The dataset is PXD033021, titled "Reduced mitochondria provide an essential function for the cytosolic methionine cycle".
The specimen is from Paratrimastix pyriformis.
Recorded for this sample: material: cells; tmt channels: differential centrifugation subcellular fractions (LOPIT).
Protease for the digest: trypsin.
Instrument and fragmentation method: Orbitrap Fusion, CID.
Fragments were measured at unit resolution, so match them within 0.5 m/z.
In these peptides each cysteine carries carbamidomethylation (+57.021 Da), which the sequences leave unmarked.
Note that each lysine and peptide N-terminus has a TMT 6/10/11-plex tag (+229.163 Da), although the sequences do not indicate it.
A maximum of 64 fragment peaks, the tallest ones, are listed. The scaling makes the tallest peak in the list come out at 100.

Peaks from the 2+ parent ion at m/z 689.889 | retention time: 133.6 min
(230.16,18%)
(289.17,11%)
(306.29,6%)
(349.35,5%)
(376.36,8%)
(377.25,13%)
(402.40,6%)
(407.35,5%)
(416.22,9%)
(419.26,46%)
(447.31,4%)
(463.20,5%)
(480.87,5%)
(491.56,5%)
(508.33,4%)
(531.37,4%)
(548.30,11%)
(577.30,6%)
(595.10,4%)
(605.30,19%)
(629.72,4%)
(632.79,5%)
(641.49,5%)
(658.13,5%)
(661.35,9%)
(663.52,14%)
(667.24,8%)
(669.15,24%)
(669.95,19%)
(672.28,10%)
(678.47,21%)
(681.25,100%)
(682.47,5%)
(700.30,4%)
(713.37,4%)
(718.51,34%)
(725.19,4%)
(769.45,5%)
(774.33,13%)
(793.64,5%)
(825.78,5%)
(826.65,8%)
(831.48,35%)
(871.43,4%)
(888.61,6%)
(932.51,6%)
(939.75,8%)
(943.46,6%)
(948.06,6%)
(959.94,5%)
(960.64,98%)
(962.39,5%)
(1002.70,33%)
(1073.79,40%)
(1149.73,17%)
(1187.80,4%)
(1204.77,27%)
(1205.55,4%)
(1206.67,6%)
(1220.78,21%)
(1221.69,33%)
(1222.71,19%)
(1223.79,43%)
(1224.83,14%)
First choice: FNNLLEIMR (near certain)
Modified residues: only the fixed ones; Calculated mass: 1377.7641 Da; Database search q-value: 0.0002; Organism: Paratrimastix pyriformis; Order not shown by the fragments: none
Fragment assignments:
(230.16,18%) unknown
(289.17,11%) y_2-NH3
(306.29,6%) y_2
(349.35,5%) a_1
(376.36,8%) unknown
(377.25,13%) b_1
(402.40,6%) unknown
(407.35,5%) unknown
(416.22,9%) unknown
(419.26,46%) y_3
(447.31,4%) unknown
(463.20,5%) a_2
(480.87,5%) unknown
(491.56,5%) unknown
(508.33,4%) unknown
(531.37,4%) y_4-NH3
(548.30,11%) y_4
(577.30,6%) a_3
(595.10,4%) unknown
(605.30,19%) b_3
(629.72,4%) unknown
(632.79,5%) unknown
(641.49,5%) unknown
(658.13,5%) unknown
(661.35,9%) y_5
(663.52,14%) unknown
(667.24,8%) unknown
(669.15,24%) unknown
(669.95,19%) unknown
(672.28,10%) unknown
(678.47,21%) unknown
(681.25,100%) precursor-H2O 2+
(682.47,5%) unknown
(700.30,4%) b_4-H2O
(713.37,4%) unknown
(718.51,34%) b_4
(725.19,4%) unknown
(769.45,5%) unknown
(774.33,13%) y_6
(793.64,5%) unknown
(825.78,5%) unknown
(826.65,8%) unknown
(831.48,35%) b_5
(871.43,4%) y_7-NH3
(888.61,6%) y_7
(932.51,6%) a_6
(939.75,8%) unknown
(943.46,6%) b_6-NH3
(948.06,6%) unknown
(959.94,5%) unknown
(960.64,98%) b_6
(962.39,5%) unknown
(1002.70,33%) y_8
(1073.79,40%) b_7
(1149.73,17%) unknown
(1187.80,4%) unknown
(1204.77,27%) b_8
(1205.55,4%) unknown
(1206.67,6%) unknown
(1220.78,21%) unknown
(1221.69,33%) unknown
(1222.71,19%) unknown
(1223.79,43%) unknown
(1224.83,14%) unknown